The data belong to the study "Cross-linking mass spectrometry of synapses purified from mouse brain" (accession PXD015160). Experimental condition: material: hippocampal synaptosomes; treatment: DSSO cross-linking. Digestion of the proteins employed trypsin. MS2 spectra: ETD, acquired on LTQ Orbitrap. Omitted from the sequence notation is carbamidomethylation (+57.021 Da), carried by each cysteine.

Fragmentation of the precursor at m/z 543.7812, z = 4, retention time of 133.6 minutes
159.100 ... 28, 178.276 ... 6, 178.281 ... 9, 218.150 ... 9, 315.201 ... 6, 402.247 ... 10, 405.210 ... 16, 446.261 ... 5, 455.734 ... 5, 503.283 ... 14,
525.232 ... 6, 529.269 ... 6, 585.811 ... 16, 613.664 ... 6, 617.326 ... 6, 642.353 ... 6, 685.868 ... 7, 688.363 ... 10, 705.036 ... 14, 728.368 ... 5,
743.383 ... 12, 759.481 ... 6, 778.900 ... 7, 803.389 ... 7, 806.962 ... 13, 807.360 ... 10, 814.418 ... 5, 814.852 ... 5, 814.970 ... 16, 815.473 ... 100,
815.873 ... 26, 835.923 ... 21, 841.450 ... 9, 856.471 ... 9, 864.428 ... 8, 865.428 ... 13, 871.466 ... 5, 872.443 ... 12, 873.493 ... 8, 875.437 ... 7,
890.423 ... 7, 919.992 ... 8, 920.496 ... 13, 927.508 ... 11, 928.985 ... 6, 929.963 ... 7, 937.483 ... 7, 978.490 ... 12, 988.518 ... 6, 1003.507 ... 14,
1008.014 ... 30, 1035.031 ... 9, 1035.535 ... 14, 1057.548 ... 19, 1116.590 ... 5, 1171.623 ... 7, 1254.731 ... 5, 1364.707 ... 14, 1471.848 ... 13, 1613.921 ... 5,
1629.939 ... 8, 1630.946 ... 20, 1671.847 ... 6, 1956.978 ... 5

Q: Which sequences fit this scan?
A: SLDIGNADSLLFTLDEHRR
Assignment confidence: 0.99

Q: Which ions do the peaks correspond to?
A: {"159.100": "z1", "315.201": "z2", "405.210": "z6(2+)", "455.734": "z7(2+)", "529.269": "z8(2+)", "585.811": "z9(2+)", "642.353": "z10(2+)", "685.868": "z11(2+)", "743.383": "z12(2+)", "778.900": "z13(2+)", "835.923": "z14(2+)", "864.428": "z15(2+)", "978.490": "z17(2+)", "1035.031": "z18(2+)", "218.150": "c2", "446.261": "c4", "503.283": "c5", "617.326": "c6", "688.363": "c7", "803.389": "c8", "890.423": "c9", "1003.507": "c10", "1116.590": "c11", "1364.707": "c13", "929.963": "c17(2+)", "1008.014": "c18(2+)", "1171.623": "z9+H", "1671.847": "z14+H", "1956.978": "z17+H", "1035.535": "z18(2+) iso1"}

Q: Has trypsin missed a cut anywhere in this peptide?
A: Missed cleavages: 1; C-terminal to R18.

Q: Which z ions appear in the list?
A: z1, z2, z6, z7, z8, z9, z10, z11, z12, z13, z14, z15, z17 and z18.

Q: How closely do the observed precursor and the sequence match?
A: The calculated value is m/z 543.7816, and the resulting error is -0.6 ppm.

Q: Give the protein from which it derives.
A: Protein unc-79 homolog (Unc79, Q0KK59), residues 1501 to 1519.